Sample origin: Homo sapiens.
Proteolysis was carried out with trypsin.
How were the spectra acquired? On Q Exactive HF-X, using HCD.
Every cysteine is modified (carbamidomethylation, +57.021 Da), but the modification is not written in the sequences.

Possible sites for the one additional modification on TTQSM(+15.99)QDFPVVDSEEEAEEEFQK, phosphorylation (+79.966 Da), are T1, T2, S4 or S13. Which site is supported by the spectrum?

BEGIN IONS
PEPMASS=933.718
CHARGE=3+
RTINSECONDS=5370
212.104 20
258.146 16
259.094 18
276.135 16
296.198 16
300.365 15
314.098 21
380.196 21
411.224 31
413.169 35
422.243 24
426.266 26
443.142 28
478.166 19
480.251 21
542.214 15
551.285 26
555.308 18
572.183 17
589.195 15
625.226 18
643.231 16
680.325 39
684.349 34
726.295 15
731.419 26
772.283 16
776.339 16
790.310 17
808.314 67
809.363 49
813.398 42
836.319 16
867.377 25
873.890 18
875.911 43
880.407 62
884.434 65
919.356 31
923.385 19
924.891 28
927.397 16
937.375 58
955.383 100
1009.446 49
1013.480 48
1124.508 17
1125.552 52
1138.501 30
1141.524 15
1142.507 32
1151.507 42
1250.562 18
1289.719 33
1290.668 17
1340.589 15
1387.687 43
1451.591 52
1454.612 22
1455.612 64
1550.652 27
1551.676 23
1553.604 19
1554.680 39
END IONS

S13 bears the modification, and the peptide is TTQSM(+15.99)QDFPVVDS(+79.97)EEEAEEEFQK. The site that agrees with b7 at 808.314, b8 at 955.383 and b11 at 1250.562 is S13 and not S4. The observation of b7 at 808.314, b8 at 955.383 and b11 at 1250.562 is consistent with S13 and inconsistent with T2. It is S13, and not T1, that fits b7 at 808.314, b8 at 955.383 and b11 at 1250.562.

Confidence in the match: high
Peak assignments: 422.243 (y3); 551.285 (y4); 680.325 (y5); 809.363 (y6); 880.407 (y7); 1009.446 (y8); 1138.501 (y9); 808.314 (b7); 955.383 (b8); 1151.507 (b10); 1250.562 (b11); 258.146 (y2-17); 1451.591 (y12-98); 726.295 (y12-98(2+)); 1550.652 (y13-98); 873.890 (y15-98(2+)); 790.310 (b7-18); 937.375 (b8-18); 296.198 (internal PVV); 411.224 (internal PVVD)